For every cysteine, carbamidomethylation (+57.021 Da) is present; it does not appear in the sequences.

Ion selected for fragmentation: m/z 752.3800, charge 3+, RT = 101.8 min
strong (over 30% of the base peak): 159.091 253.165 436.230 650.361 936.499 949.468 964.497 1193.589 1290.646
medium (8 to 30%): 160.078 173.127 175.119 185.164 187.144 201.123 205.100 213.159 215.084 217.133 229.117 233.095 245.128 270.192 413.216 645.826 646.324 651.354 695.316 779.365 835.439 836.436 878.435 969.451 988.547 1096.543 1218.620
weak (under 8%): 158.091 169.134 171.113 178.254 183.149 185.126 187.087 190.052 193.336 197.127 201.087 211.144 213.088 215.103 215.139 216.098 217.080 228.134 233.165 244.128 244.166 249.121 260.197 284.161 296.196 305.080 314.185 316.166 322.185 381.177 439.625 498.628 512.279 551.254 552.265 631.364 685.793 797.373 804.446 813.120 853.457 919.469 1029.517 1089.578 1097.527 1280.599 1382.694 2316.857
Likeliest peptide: IRPPADWQPPFAVEVDNFR at M+1
Confidence: good
Formula: C105H152N28O28
Calculated monoisotopic mass: 2253.1331 Da
Bond coverage: 13 of 18
Measured neutral mass: 2254.118 Da (M+1 peak)
Labelled peaks: 158.09 -> y(1)-NH3, 159.09 -> W immonium, 171.11 -> int(AV), 175.12 -> y(1), 201.12 -> int(VE-CO), 215.10 -> int(VD), 217.13 -> int(PF-CO), 229.12 -> int(VE), 245.13 -> int(PF), 253.17 -> b(2)-NH3, 270.19 -> b(2), 316.17 -> int(PFA), 322.19 -> y(2), 381.18 -> y(6)-H2O²⁺, 413.22 -> int(PPFA), 436.23 -> y(3), 551.25 -> y(4), 645.83 -> y(11)²⁺, 646.32 -> y(11)²⁺ M+1, 650.36 -> b(6), 695.32 -> int(PPADWQ), 779.37 -> y(6), 836.44 -> b(7), 878.44 -> y(7), 936.50 -> a(8), 949.47 -> y(8), 964.50 -> b(8), 1096.54 -> y(9), 1193.59 -> y(10), 1290.65 -> y(11)

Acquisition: The origin of the sample is Homo sapiens. Conditions of this sample: material: cultured cells; fraction: HILIC fraction 10. Cleaved with trypsin. Fragmentation was carried out by HCD.